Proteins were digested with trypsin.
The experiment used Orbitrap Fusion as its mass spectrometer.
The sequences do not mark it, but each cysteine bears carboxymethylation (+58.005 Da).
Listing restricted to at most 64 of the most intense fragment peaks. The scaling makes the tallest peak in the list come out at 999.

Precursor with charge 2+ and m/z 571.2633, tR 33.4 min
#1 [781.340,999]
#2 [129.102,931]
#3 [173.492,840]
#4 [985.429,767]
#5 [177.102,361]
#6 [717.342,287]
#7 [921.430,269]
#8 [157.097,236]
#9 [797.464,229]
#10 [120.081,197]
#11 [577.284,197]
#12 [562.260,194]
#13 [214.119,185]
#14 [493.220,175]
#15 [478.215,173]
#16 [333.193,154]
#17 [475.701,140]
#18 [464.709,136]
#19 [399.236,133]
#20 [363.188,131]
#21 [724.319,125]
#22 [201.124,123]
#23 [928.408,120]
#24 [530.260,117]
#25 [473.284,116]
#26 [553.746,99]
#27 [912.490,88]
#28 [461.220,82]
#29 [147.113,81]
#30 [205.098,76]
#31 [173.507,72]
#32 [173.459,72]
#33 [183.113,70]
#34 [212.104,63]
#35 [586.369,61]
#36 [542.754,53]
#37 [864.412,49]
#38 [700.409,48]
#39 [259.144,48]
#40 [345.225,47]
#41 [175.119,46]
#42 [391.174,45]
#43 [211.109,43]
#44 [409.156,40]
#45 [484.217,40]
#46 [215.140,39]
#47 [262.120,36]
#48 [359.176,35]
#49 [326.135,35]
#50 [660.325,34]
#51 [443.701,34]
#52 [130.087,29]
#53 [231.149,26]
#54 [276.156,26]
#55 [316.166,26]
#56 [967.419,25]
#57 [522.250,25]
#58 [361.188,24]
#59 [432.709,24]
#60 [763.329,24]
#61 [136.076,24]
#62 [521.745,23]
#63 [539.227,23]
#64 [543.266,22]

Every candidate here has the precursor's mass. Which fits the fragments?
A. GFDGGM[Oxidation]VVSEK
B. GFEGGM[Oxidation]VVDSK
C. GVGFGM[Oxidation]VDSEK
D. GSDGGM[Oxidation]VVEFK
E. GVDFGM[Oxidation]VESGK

Candidate C. A count of matched b and y ions gives 5 for A, 3 for B, 16 for C, 2 for D and 5 for E.

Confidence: confident, 99%
Matched peaks: 147.113 [y1], 276.156 [y2], 363.188 [y3], 478.215 [y4], 577.284 [y5], 724.319 [y6], 781.340 [y7], 391.174 [y7^2], 928.408 [y8], 464.709 [y8^2], 985.429 [y9], 493.220 [y9^2], 542.754 [y10^2], 157.097 [b2], 214.119 [b3], 361.188 [b4], 130.087 [y1-NH3], 660.325 [y6-CH4SO], 717.342 [y7-CH4SO], 763.329 [y7-H2O], 359.176 [y7-CH4SO^2], 864.412 [y8-CH4SO], 432.709 [y8-CH4SO^2], 921.430 [y9-CH4SO], 967.419 [y9-H2O], 461.220 [y9-CH4SO^2], 484.217 [y9-H2O^2], 129.102 [a2], 333.193 [a4], 562.260 [p-H2O^2], 177.102 [internal GF-CO], 205.098 [internal GF], 262.120 [internal GFG], 409.156 [internal GFGM[Oxidation]], 120.081 [F immonium]